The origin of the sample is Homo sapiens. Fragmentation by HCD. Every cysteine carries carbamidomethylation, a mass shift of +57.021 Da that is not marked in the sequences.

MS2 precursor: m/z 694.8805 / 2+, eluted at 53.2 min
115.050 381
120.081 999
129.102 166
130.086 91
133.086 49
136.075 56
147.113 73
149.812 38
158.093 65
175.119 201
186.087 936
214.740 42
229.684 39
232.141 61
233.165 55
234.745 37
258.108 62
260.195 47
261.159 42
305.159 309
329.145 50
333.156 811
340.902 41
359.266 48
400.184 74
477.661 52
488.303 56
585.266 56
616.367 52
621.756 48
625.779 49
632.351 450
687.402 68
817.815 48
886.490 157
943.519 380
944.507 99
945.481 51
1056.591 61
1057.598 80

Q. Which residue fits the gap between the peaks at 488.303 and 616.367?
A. The separation is 128.064, consistent with glutamine (Q) at residue mass 128.059.

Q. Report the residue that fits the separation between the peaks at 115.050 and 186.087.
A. Here the gap is 71.037, a match for alanine (A) with its residue mass of 71.037.

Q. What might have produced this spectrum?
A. (+43.01)-AAFLGGAAAQEVIK
Conf.: confident, 99%

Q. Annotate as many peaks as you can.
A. b_1 115.050 | imm. F 120.081 | y_1-H2O 129.102 | y_1-NH3 130.086 | y_1 147.113 | a_2 158.093 | b_2 186.087 | int. FL-CO 233.165 | int. QE 258.108 | y_2 260.195 | int. FL 261.159 | a_3 305.159 | int. AQE 329.145 | b_3 333.156 | y_3 359.266 | int. AAQE 400.184 | y_4 488.303 | y_5 616.367 | y_6 687.402 | y_9 886.490 | y_10 943.519 | y_11 1056.591 | y_11 iso1 1057.598

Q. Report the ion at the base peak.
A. What appears at m/z 120.081 is imm. F, namely the immonium ion of phenylalanine.

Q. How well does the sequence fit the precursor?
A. The m/z should be 694.8803 in theory, so the error is +0.3 ppm.

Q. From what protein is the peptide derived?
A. NEDD8-activating enzyme E1 regulatory subunit (NAE1, Q13564), residues 494 to 507.

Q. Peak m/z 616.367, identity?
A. Peak m/z 616.367 -> y_5: the last 5 residues (QEVIK), charge 1+.